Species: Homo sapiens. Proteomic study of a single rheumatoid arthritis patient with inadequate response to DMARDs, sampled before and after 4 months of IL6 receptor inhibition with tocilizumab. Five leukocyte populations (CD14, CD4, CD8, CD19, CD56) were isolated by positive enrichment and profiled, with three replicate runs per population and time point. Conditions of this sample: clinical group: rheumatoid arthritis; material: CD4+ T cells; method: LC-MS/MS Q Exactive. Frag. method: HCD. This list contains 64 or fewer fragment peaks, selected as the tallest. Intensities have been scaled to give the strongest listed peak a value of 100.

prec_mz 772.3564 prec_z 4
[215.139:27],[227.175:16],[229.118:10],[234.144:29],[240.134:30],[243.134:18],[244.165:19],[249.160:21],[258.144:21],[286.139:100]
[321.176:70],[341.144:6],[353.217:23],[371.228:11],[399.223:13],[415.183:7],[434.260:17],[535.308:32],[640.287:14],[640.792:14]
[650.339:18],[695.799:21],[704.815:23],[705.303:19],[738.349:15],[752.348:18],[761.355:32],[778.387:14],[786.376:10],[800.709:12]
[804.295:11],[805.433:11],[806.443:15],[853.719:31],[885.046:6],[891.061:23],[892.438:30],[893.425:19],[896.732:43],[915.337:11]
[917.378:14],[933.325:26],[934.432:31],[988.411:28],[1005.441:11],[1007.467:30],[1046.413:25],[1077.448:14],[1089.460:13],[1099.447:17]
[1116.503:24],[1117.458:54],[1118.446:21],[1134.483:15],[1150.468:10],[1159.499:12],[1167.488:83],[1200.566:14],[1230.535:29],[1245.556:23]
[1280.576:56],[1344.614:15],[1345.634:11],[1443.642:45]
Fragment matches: internal LE-CO (215.139), internal LL (227.175), internal DL (229.118), y2 (234.144), internal LE (243.134), a3 (258.144), b3 (286.139), y3 (321.176), a4 (371.228), b4 (399.223), y4 (434.260), y11 2+ (640.792), y19 3+ (738.349), y13 2+ (786.376), y22 3+ (853.719), b23 3+ (885.046), y23 3+ (896.732), y24 3+ (934.432), y9 (1007.467), y10-NH3 (1150.468), y10 (1167.488), y11 (1280.576), y12 (1443.642)
Leading candidate: GDLLEC[+57.0215]ADDRADLAKYIC[+57.0215]ENQDSISSK
Conf.: strong, 90%
Formula: C126H204N36O50S2
Calculated mass: 3085.3968 Da
Protein match: Albumin (ALB, P02768)
Observed mass: 3085.396 Da
Residues the ladder does not order: G1-L3, C6-D8, D9-A14, E19-S23, S26-K27